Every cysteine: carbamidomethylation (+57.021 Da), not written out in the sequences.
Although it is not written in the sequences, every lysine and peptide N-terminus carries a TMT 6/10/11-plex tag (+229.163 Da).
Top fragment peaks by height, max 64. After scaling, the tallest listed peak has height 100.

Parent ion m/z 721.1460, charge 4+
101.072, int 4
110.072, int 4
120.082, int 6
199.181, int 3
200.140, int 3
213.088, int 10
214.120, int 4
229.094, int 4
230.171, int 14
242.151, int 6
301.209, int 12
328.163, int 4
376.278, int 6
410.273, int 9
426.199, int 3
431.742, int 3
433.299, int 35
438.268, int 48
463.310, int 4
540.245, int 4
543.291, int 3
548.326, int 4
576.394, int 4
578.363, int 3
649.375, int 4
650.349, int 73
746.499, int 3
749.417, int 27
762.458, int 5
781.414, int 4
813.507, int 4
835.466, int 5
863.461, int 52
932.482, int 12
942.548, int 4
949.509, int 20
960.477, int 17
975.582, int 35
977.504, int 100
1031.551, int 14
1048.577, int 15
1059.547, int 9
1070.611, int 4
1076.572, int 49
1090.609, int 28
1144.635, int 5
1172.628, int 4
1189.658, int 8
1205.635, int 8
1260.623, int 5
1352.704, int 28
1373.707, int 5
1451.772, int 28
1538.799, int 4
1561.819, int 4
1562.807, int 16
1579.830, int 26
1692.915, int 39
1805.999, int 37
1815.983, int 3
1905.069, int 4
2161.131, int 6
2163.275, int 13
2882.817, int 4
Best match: AHPDVNNVLLQVFDDGRLTDGK
Certainty: 0.99
Modifications: only the fixed ones
Molecular formula: C121[13C]8H207N33[15N]2O39
Monoisotopic mass: 2880.5500 Da
Matched intensity: 88%
Bonds covered: 19 of 21
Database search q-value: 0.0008
Source protein: ATP-dependent Clp protease ATP-binding subunit (clpC2, Q0K1F3)
Precursor neutral mass: 2880.555 Da
Peak labels: 101.07 [imm Q], 110.07 [imm H], 120.08 [imm F], 213.09 [int. PD], 214.12 [int. VN], 229.09 [int. NN], 230.17 [whole tag], 242.15 [int. LQ], 301.21 [b1], 328.16 [int. VNN], 376.28 [y1], 410.27 [a2], 426.20 [int. PDVN], 433.30 [y2], 438.27 [b2], 540.25 [int. PDVNN], 548.33 [y3], 649.38 [y4], 650.35 [b4], 749.42 [b5], 762.46 [y5], 781.41 [y12-H2O++], 835.47 [a6], 863.46 [b6], 949.51 [a7], 960.48 [b7-NH3], 975.58 [y7], 977.50 [b7], 1048.58 [a8], 1059.55 [b8-NH3], 1076.57 [b8], 1090.61 [y8], 1172.63 [b9-NH3], 1189.66 [b9], 1205.64 [y9], 1352.70 [y10], 1451.77 [y11], 1561.82 [y12-H2O], 1562.81 [y12-NH3], 1579.83 [y12], 1692.92 [y13], 1806.00 [y14], 1905.07 [y15]

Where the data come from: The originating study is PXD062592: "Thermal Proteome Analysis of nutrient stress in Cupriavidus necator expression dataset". The material is from Cupriavidus necator H16. Protein cleavage by trypsin. Acquired on Q Exactive. Where isotope peaks gave a fragment's charge, it was converted to its singly charged m/z.